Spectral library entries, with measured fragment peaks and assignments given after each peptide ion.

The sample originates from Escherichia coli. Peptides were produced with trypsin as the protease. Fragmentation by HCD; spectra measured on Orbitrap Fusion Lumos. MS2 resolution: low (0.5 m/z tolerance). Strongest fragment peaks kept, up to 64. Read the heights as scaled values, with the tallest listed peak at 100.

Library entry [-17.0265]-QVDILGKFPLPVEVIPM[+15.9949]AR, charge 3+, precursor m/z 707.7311
'120.18': 29 [Imm-F],
'129.24': 31,
'136.17': 31,
'152.14': 100,
'153.12': 12,
'157.17': 16 [y1-H2O],
'169.18': 38,
'175.16': 18 [y1],
'183.16': 22 [a2],
'185.19': 16,
'187.23': 32,
'197.14': 23 [y3^2],
'199.22': 17,
'201.19': 23,
'211.21': 17 [b2],
'215.16': 23,
'229.19': 13 [y2-NH3],
'232.25': 18,
'233.24': 12,
'244.20': 13,
'245.28': 18,
'246.16': 12,
'299.28': 12,
'300.24': 15,
'312.15': 19,
'326.25': 34 [b3],
'330.18': 34,
'401.24': 18,
'411.26': 30 [a4],
'425.30': 16,
'426.29': 38,
'427.27': 12,
'439.28': 34 [b4],
'455.29': 12,
'490.33': 50 [y4],
'491.35': 13,
'514.38': 23 [y9^2],
'539.39': 15,
'543.36': 18,
'552.30': 14 [b5],
'572.36': 12,
'603.39': 19 [y5],
'638.41': 17,
'656.42': 12,
'666.33': 19,
'671.44': 12,
'672.38': 12,
'690.42': 13,
'702.43': 22 [y6],
'767.48': 31,
'768.46': 13,
'786.49': 25,
'787.48': 21,
'831.48': 33 [y7],
'832.53': 13 [y7 M+1],
'866.54': 21 [b8-H2O],
'884.56': 42 [b8],
'885.51': 19 [b8 M+1],
'899.53': 29,
'900.59': 31,
'963.60': 29 [b9-H2O],
'1027.64': 22 [y9],
'1094.70': 21 [b10],
'1095.67': 15 [b10 M+1]
Reliability: confident

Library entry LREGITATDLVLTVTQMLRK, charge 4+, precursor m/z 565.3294
'120.14': 49,
'129.19': 51 [y1-H2O],
'136.12': 88,
'145.22': 31,
'152.12': 73,
'173.18': 48,
'175.17': 44,
'185.22': 50,
'187.26': 28,
'199.23': 34,
'201.19': 39,
'213.26': 35,
'215.18': 29,
'216.18': 36,
'217.22': 34,
'226.19': 31,
'229.26': 37,
'244.18': 74,
'271.22': 38,
'330.24': 58,
'357.23': 74,
'443.44': 56,
'452.30': 43,
'456.35': 41 [b4],
'466.31': 34,
'470.48': 39,
'489.02': 54,
'506.34': 28,
'512.62': 28,
'537.35': 61,
'538.33': 28,
'541.37': 39,
'545.52': 100,
'547.38': 91 [y4],
'548.33': 49,
'556.47': 74,
'569.40': 58 [b5],
'595.14': 69 [y10^2],
'642.46': 32,
'651.58': 37 [y11^2],
'652.43': 47,
'659.41': 80,
'660.39': 33,
'670.46': 48 [b6],
'675.45': 31 [y5],
'676.44': 34,
'696.55': 29,
'708.70': 28 [y12^2],
'709.47': 31,
'713.38': 28 [a7],
'741.46': 51 [b7],
'759.58': 46 [y13^2],
'772.50': 69,
'773.45': 31,
'776.49': 76 [y6],
'777.47': 31 [y6 M+1],
'875.54': 41 [y7],
'885.53': 59,
'886.51': 35,
'957.52': 41 [b9],
'976.62': 72 [y8],
'977.56': 35 [y8 M+1],
'1089.71': 51 [y9],
'1090.69': 32 [y9 M+1]
Reliability: confident